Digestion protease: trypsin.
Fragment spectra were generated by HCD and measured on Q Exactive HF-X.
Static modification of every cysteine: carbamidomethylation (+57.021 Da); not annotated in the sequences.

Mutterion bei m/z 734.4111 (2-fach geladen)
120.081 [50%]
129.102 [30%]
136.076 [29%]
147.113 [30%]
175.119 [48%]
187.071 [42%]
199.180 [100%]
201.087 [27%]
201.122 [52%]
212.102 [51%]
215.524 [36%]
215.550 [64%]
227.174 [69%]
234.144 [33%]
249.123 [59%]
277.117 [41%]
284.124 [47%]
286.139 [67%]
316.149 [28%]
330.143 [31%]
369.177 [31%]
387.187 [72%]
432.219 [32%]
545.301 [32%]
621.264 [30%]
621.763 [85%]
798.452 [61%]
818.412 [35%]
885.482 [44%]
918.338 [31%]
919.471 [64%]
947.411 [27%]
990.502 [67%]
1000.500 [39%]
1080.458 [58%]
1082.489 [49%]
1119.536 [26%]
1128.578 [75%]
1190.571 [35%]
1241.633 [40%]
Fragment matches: 175.119 y1; 199.180 a2; 227.174 b2; 798.452 y7; 885.482 y8; 1000.500 y9; 1128.578 y11; 1241.633 y12
Putative peptide: LILGADSPAIVENR (90%)
Chemical formula: C64H110N18O21 | Precursor mass error: -1.1 ppm | Intensity explained: 25% | Cleavages seen: 6 of 13 | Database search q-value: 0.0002 | Precursor neutral mass: 1466.808 Da | Order taken from the database: G4-A5, P8-N13